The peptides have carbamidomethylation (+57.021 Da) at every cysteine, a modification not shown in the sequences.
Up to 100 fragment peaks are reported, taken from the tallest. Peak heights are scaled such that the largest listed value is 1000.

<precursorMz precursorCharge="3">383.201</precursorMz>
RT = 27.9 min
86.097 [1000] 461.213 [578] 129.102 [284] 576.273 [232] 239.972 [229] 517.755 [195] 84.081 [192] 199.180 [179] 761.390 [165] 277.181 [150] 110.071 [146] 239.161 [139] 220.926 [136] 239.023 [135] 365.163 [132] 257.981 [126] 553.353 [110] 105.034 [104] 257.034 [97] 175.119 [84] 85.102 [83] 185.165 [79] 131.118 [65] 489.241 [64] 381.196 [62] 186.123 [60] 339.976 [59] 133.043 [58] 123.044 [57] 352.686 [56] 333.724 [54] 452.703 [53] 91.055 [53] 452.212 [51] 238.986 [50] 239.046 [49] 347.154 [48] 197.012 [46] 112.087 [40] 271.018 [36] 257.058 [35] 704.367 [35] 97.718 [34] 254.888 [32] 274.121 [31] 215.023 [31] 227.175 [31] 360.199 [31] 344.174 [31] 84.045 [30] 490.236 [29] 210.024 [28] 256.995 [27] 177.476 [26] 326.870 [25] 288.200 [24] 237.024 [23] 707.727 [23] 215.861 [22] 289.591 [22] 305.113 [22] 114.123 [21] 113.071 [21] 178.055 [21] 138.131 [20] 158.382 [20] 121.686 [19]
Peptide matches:
1. ILCGKSENAR: 99%
Modified residues: only the fixed ones; Elemental formula: C46H82N16O16S; Share of listed intensity explained: 52%; Protein: Keratin, type I cuticular Ha3-I (Krt33a, Q8K0Y2); Position in protein: 117-126; Protein's organism: Mus musculus; Order not fixed by the main ion series: N8-A9
Labelled peaks: 175.119 y1; 360.199 y3; 489.241 y4; 576.273 y5; 704.367 y6; 352.686 y6++; 761.390 y7; 381.196 y7++; 461.213 y8++; 517.755 y9++; 227.175 b2; 344.174 y6-NH3++; 452.212 y8-H2O++; 452.703 y8-NH3++; 199.180 a2; 186.123 internal-GK; 274.121 internal-LC; 84.045 Imm-E-H2O; 84.081 Imm-K-NH3; 86.097 Imm-L/I; 112.087 Imm-R-NH3; 133.043 Imm-C(cam)

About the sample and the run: The study covers Homo sapiens and Mus musculus. Proteolysis was carried out with trypsin. Tandem mass spectra were obtained on Q Exactive.